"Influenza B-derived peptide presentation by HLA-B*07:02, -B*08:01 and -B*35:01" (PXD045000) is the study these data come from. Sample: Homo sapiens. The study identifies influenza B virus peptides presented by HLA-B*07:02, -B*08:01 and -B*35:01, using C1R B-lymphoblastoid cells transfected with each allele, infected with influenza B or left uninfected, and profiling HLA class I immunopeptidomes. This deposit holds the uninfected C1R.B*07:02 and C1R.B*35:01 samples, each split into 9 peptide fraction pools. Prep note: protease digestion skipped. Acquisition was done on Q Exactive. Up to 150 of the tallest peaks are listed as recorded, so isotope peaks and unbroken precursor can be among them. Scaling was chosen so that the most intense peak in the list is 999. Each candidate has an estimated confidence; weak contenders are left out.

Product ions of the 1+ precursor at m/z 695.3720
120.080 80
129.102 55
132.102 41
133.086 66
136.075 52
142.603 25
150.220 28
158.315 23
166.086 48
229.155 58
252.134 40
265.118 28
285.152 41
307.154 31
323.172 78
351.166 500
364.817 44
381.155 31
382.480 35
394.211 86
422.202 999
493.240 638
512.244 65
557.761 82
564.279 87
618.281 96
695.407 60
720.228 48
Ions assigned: y1+ 132.102 | b4+ 351.166 | b5+ 422.202 | b6+ 493.240 | b7+ 564.279 | a3+ 252.134 | a4+ 323.172 | a5+ 394.211
Possible identities:
- (pyro)-QPAAAAAL [strong]
Mods: cyclisation to pyroglutamate on the N-terminus
Monoisotopic mass: 694.3650 Da
Share of listed intensity explained: 71%
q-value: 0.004